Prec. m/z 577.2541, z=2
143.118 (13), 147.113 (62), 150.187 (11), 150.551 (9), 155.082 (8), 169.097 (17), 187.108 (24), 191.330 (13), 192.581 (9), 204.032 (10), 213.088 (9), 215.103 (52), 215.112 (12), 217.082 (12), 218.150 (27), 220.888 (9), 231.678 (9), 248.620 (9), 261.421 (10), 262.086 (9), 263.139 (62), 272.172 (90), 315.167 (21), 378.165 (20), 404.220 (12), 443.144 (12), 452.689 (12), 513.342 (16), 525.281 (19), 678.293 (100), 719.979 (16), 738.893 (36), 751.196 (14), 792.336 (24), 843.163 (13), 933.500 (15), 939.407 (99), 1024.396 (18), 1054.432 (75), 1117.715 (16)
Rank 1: VDFNSEEDAK, 99%
Modified residues: none; Matched intensity: 48%; Backbone bonds with an ion: 6 of 9; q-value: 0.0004; From protein: Nucleolin (Ncl, P09405); Observed mass: 1152.494 Da; Residues the ladder does not order: S5-D8
What each peak is:
147.113 → y1
187.108 → a2
215.103 → b2
217.082 → int(SE)
218.150 → y2
315.167 → y3-H2O
678.293 → y6
792.336 → y7
939.407 → y8
1054.432 → y9

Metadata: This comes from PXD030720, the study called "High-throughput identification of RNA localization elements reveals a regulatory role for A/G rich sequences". Species sampled: Mus musculus. Desthiobiotinylated in vitro transcribed RNA probes on streptavidin beads incubated with differentiated CAD or N2a cell lysate; eluates TCA-precipitated, microwave-assisted trypsin digestion; nanoAcquity UPLC with Q Exactive, HCD; MaxQuant label-free. Recorded for this sample: material: RNA pull-down eluate from differentiated neuronal cell lysate; extract: desthiobiotinylated RNA affinity purification. The digesting enzyme was trypsin. Instrument: Q Exactive HF. Fragment peaks have been charge-reduced to 1+ wherever their charge could be determined.